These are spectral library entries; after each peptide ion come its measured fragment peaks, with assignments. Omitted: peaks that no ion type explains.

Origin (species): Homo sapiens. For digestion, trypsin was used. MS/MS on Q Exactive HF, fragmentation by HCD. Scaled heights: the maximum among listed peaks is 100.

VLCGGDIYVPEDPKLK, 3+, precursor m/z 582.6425
peak 129.102 14 y1-H2O
peak 136.075 44 immonium Y
peak 147.112 7 y1
peak 185.164 67 a2
peak 213.159 46 b2
peak 226.154 17 internal-PK
peak 235.143 13 internal-YV-CO
peak 260.196 7 y2
peak 263.138 5 internal-YV
peak 277.152 6 internal-IY
peak 333.085 27 internal-CGGD
peak 339.239 7 internal-PKL
peak 342.128 11 internal-PED
peak 413.734 20 y7++
peak 467.334 5 y4-H2O
peak 485.343 67 y4
peak 527.228 6 b6-H2O
peak 545.235 16 b6
peak 567.278 10 internal-PEDPK
peak 600.371 10 y5
peak 658.320 12 b7
peak 729.416 7 y6
peak 821.390 6 b8
peak 826.464 100 y7
peak 925.531 16 y8
peak 1088.590 14 y9
How sure: near certain